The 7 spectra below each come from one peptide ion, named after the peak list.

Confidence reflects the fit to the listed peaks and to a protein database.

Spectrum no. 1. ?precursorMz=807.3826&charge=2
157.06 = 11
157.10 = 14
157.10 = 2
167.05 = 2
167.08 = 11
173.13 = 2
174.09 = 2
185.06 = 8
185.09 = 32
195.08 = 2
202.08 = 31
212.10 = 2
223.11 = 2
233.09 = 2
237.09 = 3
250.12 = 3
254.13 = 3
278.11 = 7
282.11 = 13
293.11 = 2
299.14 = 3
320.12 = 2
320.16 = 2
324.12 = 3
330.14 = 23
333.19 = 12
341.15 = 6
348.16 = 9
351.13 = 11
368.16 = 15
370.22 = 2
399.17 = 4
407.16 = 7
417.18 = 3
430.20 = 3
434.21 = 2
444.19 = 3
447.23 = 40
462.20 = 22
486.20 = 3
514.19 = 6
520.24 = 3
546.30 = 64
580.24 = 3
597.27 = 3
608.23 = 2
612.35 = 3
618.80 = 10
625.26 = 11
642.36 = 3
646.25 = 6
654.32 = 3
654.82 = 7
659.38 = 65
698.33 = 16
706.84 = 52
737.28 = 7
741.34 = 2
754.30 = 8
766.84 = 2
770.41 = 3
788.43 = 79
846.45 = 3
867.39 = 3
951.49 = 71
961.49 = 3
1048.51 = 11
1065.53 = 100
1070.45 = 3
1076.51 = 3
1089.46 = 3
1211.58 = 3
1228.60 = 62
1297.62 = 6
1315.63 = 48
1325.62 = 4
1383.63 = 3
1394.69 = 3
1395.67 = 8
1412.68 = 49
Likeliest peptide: SNPSYNYEIVNRAS (0.99)
Peak annotations: 1065.53 y9, 788.43 y7, 951.49 y8, 659.38 y6, 546.30 y5, 1228.60 y10, 706.84 y12^2+, 1412.68 y12, 1315.63 y11, 447.23 y4, 185.09 internal-PS, 202.08 b2, 330.14 internal-PSY-H2O, 462.20 internal-NPSY, 698.33 y12-NH3^2+, 368.16 b4-H2O, 157.10 internal-PS-CO, 282.11 b3-NH3, 333.19 y3, 1048.51 y9-NH3, 625.26 internal-PSYNY, 167.08 internal-PS-H2O, 348.16 internal-PSY, 185.06 b2-NH3, 754.30 internal-PSYNYE, 407.16 internal-NYE, 278.11 internal-YN, 1297.62 y11-H2O, 646.25 b6-NH3, 430.20 y4-NH3, 520.24 internal-NYEI, 770.41 y7-H2O, 1211.58 y10-NH3, 642.36 y6-NH3, 250.12 internal-YN-CO, 299.14 b3, 293.11 internal-YE, 212.10 internal-NP, 174.09 a2, 370.22 internal-VNR

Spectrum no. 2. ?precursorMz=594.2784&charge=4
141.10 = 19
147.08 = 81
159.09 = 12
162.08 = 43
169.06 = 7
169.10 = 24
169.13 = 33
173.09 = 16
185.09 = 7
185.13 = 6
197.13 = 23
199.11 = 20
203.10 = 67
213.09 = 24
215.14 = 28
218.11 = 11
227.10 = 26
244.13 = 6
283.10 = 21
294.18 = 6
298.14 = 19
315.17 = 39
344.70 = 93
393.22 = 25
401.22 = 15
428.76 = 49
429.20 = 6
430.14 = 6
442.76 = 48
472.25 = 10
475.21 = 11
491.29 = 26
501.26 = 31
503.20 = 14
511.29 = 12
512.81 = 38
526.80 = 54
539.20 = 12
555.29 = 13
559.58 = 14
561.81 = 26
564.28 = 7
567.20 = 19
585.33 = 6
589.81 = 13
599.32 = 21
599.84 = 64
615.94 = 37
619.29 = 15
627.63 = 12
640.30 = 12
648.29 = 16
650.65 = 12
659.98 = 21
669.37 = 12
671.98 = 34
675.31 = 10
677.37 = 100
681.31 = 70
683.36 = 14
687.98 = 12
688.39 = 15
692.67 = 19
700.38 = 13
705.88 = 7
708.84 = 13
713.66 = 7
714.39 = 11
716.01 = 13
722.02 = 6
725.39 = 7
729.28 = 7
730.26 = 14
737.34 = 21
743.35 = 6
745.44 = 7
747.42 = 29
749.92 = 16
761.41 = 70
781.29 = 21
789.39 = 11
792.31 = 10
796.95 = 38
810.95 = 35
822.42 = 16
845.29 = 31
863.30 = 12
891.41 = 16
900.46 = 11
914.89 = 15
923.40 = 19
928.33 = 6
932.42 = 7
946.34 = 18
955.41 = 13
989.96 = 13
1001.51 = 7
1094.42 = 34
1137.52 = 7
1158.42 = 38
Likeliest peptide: EGNM(ox)HYDTPDIRRFDPVPAQ (0.90)
Peak annotations: 147.08 y1, 599.84 y10^2+, 315.17 y3, 1158.42 b10-H2O, 845.29 b7-H2O, 283.10 b3-H2O, 567.20 b5-H2O, 923.40 b15-H2O^2+, 298.14 y3-NH3, 946.34 b8-H2O, 730.26 b6-H2O, 511.29 y5, 863.30 b7, 218.11 y2, 169.06 b2-H2O, 932.42 b15^2+, 705.88 y12^2+, 743.35 b19^3+, 430.14 b4-H2O

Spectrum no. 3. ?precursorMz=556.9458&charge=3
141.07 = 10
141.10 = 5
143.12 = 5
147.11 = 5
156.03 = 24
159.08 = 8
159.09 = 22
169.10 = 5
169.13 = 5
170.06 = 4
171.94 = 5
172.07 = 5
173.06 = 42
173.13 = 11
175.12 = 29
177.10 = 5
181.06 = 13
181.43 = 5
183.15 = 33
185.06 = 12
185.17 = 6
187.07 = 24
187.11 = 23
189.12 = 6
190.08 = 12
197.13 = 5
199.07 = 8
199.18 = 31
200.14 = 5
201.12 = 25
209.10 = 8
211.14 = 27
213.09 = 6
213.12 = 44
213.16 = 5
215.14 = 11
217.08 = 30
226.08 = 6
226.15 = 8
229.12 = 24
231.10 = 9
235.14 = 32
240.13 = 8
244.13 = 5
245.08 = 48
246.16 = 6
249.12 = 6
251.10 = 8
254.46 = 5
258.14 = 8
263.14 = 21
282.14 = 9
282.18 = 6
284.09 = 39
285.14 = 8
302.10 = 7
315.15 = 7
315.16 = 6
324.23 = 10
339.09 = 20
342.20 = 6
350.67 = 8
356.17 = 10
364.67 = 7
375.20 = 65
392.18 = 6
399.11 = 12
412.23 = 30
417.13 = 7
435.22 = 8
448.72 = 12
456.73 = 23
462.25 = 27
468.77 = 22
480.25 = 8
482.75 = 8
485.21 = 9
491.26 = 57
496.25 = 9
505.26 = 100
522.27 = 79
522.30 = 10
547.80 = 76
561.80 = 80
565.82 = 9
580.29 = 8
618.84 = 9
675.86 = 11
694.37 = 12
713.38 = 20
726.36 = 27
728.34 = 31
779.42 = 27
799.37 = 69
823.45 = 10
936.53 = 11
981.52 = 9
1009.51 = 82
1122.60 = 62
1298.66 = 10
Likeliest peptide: ADKEFHAPLIIDENG (0.99)
Peak annotations: 505.26 b9^2+, 1009.51 b9, 561.80 b10^2+, 799.37 b7, 1122.60 b10, 173.06 y2-NH3, 728.34 b6, 187.07 b2, 448.72 b8^2+, 190.08 y2, 675.86 b12^2+, 324.23 internal-PLI, 356.17 internal-FHA, 485.21 internal-EFHA, 981.52 a9, 496.25 b9-H2O^2+, 159.08 a2, 364.67 b6^2+, 417.13 y4-NH3, 302.10 y3-NH3, 342.20 internal-IID, 282.18 internal-APL, 315.16 b3, 172.07 y2-H2O

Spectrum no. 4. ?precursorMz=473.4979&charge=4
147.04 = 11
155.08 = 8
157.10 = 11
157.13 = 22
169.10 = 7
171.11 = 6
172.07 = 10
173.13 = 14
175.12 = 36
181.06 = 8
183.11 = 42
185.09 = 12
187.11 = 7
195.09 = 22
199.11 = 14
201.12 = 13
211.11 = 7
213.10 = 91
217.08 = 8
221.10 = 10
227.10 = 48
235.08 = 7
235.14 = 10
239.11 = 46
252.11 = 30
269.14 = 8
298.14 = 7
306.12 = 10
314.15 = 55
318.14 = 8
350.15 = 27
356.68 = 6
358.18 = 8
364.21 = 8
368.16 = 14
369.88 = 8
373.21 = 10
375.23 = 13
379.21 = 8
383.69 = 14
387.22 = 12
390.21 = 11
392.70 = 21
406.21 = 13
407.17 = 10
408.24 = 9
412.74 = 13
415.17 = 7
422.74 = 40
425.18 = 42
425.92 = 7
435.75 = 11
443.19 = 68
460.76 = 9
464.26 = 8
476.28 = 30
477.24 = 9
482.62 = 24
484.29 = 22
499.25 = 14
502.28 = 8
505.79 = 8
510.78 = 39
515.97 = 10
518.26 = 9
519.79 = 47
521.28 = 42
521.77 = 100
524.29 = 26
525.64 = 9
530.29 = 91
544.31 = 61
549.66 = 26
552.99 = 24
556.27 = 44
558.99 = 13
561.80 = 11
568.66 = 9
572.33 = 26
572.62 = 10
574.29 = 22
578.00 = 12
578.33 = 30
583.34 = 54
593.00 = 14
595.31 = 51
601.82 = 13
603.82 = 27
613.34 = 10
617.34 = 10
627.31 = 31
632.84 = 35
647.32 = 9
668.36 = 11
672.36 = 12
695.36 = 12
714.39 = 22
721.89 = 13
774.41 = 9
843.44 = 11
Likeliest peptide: VDLRHKTTSPEALETHG (0.99)
Peak annotations: 213.10 y2, 443.19 y4, 314.15 y3, 519.79 b9^2+, 556.27 y5, 425.18 y4-H2O, 510.78 b9-H2O^2+, 632.84 b11^2+, 627.31 y6, 350.15 internal-ETH-H2O, 484.29 b4, 195.09 y2-H2O, 368.16 internal-ETH, 668.36 b12^2+, 379.21 b10^3+, 298.14 internal-PEA, 187.11 a2

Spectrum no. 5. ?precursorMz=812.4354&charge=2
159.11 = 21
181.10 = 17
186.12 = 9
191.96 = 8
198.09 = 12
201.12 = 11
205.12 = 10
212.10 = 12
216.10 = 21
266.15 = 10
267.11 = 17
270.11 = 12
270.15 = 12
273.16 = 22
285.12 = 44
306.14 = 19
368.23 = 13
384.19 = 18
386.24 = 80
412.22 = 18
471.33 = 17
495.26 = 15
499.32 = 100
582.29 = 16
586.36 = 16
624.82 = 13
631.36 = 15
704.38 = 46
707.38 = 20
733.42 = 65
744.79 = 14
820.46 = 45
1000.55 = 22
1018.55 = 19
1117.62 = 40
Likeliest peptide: SGKLISFSPTVNTSVS (0.99)
Peak annotations: 499.32 b5, 386.24 b4, 733.42 b7, 820.46 b8, 1117.62 b11, 1000.55 b10-H2O, 273.16 b3, 216.10 internal-NT, 1018.55 b10, 412.22 internal-PTVN, 471.33 a5, 586.36 b6, 368.23 b4-H2O, 198.09 internal-NT-H2O, 201.12 internal-IS, 205.12 y2, 186.12 internal-GK

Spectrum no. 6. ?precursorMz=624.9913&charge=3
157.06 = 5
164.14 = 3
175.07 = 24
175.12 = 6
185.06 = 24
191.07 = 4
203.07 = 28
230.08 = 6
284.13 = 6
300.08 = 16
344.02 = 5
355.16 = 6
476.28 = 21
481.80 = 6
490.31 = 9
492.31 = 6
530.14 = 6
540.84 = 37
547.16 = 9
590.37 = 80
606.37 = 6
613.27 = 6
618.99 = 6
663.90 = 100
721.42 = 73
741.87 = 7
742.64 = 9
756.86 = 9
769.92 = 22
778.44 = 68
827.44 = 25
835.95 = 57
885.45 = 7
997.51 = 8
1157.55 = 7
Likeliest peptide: DSDNDFVTPKPRRTKP (0.90)
Peak annotations: 663.90 y11^2+, 590.37 y10^2+, 721.42 y12^2+, 778.44 y13^2+, 835.95 y14^2+, 540.84 y9^2+, 203.07 b2, 827.44 y14-NH3^2+, 175.07 a2, 185.06 b2-H2O, 769.92 y13-NH3^2+, 300.08 b3-H2O, 490.31 y8^2+, 547.16 b5, 481.80 y8-NH3^2+, 618.99 p-H2O^3+, 230.08 internal-DN, 530.14 b5-NH3

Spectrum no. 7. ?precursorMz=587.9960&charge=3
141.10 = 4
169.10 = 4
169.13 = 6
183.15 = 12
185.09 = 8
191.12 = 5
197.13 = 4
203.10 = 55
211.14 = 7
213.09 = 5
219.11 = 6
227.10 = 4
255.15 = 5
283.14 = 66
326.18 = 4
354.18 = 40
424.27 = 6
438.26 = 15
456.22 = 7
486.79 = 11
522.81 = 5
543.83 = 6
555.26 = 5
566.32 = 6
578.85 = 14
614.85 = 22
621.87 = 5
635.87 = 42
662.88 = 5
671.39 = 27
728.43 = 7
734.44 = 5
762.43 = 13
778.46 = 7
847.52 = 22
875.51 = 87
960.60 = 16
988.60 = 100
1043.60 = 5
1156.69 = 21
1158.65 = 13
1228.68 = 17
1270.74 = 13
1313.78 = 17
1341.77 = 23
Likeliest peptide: IPVYRFVLPANAFASP (0.90)
Peak annotations: 988.60 b8, 875.51 b7, 283.14 internal-PAN, 203.10 y2, 635.87 b11^2+, 354.18 internal-PANA, 671.39 b12^2+, 1341.77 b12, 847.52 a7, 1156.69 b10, 1313.78 a12, 960.60 a8, 438.26 b7^2+, 578.85 b10^2+, 762.43 internal-PVYRFV, 1270.74 b11, 183.15 a2, 185.09 y2-H2O, 211.14 b2, 169.13 internal-PV-CO, 219.11 internal-AF, 191.12 internal-AF-CO, 197.13 internal-PV, 169.10 internal-PA, 141.10 internal-PA-CO

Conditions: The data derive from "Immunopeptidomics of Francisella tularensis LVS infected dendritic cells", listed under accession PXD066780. No protease was added before measurement. What were the spectra measured on? Q Exactive.